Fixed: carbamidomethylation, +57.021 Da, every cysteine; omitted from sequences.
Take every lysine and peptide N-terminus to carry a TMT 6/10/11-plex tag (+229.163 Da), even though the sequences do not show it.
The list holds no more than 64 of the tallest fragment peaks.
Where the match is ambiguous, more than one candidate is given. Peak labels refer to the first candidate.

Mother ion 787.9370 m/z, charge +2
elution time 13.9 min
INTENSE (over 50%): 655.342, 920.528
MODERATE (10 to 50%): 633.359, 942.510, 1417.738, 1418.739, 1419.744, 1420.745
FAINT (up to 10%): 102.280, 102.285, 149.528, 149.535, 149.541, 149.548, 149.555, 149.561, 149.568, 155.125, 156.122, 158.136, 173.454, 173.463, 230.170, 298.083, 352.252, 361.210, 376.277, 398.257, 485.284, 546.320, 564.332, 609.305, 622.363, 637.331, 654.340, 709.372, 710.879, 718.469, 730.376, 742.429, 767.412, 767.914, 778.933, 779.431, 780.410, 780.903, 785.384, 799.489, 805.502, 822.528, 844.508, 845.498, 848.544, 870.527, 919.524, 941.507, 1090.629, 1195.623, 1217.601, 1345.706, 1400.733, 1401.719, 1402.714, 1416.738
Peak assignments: {"376.28": "y1", "633.36": "y3", "361.21": "b1", "718.47": "b2", "805.50": "b3", "942.51": "b4", "778.93": "prec-H2O++", "230.17": "intact tag", "779.43": "prec-H2O++ 13C"}
Candidates, best first:
* MKSDPCK + a sodium ion in place of a proton (+21.982 Da) (site open) (prob. 40%)
* something unlisted (prob. 60%)

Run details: Species of origin: Homo sapiens. Conditions of this sample: material: sperm from semen; clinical group: normal. Protein digestion was performed with trypsin. Mass spectrometer Orbitrap Fusion, fragmentation HCD.